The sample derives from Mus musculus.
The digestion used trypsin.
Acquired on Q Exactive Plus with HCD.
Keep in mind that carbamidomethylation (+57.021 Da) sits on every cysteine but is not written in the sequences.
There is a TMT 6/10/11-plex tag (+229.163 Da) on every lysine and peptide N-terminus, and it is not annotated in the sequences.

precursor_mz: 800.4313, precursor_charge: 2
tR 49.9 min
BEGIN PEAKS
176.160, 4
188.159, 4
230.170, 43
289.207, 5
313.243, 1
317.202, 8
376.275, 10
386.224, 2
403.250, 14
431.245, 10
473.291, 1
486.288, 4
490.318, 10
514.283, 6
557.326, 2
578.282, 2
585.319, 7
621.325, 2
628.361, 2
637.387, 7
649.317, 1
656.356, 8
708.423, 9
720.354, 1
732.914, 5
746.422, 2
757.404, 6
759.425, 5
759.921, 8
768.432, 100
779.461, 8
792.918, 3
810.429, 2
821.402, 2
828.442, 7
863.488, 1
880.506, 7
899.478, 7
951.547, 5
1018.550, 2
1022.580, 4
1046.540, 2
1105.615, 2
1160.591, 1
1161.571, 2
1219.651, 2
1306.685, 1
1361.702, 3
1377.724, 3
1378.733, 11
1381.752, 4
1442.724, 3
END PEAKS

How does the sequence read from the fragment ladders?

Charge 2+ and m/z 800.4313 put the neutral mass of the precursor at 1598.848 Da.

Take water plus a proton (19.018) as the start and read the y series from the C-terminus:
y1 376.275: +357.257 = K(+229.16)
y2 490.318: +114.043 = N
y3 637.387: +147.069 = F
y4 708.423: +71.036 = A
y5 779.461: +71.038 = A
y6 880.506: +101.045 = T
y7 951.547: +71.041 = A
y8 1022.580: +71.033 = A
End of the y ladder to MH+: 577.28 = a gap, left open

The b-ion series, read from the N-terminus, with a start of 1.007 (one proton):
b1 317.202: +316.195 = S with the terminal +229.16
b2 431.245: +114.043 = N
b3 578.282: +147.037 = M(+15.99)
b4 649.317: +71.035 = A
b5 720.354: +71.037 = A
b6 821.402: +101.048 = T

The matched sequence, SNM[Oxidation]AATAAFNK, has a theoretical mass of 1598.849 Da.

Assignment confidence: very strong, 99%
Peaks accounted for: 768.432 parent-CH4SO^2, 230.170 intact tag, 403.250 a2, 376.275 y1, 431.245 b2, 490.318 y2, 708.423 y4, 317.202 b1, 656.356 b5-CH4SO, 779.461 y5, 637.387 y3, 880.506 y6, 828.442 b7-CH4SO, 899.478 b8-CH4SO, 585.319 b4-CH4SO, 514.283 b3-CH4SO, 757.404 b6-CH4SO, 951.547 y7, 289.207 a1, 1022.580 y8, 1105.615 y9-CH4SO, 821.402 b6, 578.282 b3, 1046.540 b9-CH4SO, 621.325 a4, 649.317 b4, 473.291 y2-NH3, 720.354 b5, 863.488 y6-NH3, 1160.591 b10-CH4SO